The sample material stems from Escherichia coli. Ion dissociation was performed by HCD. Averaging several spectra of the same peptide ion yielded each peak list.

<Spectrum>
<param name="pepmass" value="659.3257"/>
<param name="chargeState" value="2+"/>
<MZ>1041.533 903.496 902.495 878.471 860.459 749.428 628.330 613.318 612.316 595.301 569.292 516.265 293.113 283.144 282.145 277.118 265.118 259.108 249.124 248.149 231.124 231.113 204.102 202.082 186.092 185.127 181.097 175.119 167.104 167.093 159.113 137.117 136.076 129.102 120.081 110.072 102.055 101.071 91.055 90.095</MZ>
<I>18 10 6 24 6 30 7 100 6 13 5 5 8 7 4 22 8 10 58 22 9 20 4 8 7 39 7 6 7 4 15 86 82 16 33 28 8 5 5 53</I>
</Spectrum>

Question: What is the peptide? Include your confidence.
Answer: EFYEK(+8)PTTER(+10)
Est. probability: 0.99

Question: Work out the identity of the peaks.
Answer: {"102.055": "a1", "120.081": "immonium F", "136.076": "immonium Y", "185.127": "y1", "249.124": "a2", "259.108": "b2-H2O", "265.118": "YE-CO internal", "277.118": "b2", "293.113": "YE internal", "516.265": "y4", "613.318": "y5", "749.428": "y6", "860.459": "y7-H2O", "878.471": "y7", "1041.533": "y8"}

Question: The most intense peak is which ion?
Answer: The signal at m/z 613.318 corresponds to y5, namely the last 5 residues (PTTER), charge 1+.

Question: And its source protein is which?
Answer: Small ribosomal subunit protein bS21 (rpsU, P68679), residues 36 to 45.